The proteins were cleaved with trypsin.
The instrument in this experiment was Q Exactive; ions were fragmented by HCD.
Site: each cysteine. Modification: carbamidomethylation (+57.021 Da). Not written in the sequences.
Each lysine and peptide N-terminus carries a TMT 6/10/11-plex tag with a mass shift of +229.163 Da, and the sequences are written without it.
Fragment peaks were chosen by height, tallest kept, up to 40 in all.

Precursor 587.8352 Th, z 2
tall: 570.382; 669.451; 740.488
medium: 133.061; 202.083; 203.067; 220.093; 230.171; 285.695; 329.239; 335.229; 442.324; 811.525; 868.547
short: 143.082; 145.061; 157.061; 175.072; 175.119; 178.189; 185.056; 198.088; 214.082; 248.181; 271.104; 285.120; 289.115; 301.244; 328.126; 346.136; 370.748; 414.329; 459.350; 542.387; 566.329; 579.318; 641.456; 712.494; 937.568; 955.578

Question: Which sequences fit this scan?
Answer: VIQVAAGSSN
Assignment confidence: 0.99
Runners-up: none in contention

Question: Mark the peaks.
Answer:
133.06 → y1
143.08 → internal-AA
145.06 → internal-GS
157.06 → internal-SS-H2O
175.07 → internal-SS
202.08 → y2-H2O
203.07 → y2-NH3
220.09 → y2
230.17 → cleaved tag
289.12 → y3-H2O
301.24 → a1
329.24 → b1
346.14 → y4-H2O
414.33 → a2
442.32 → b2
542.39 → a3
570.38 → b3
579.32 → prec-NH3 2+
641.46 → a4
669.45 → b4
712.49 → a5
740.49 → b5
811.53 → b6
868.55 → b7
937.57 → b8-H2O
955.58 → b8

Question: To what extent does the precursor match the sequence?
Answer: The calculated m/z equals 587.8351; accordingly, the error equals +0.2 ppm.

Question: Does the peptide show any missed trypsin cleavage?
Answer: None.

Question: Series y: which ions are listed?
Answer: y1 and y2.

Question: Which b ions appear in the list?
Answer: b1, b2, b3, b4, b5, b6, b7 and b8.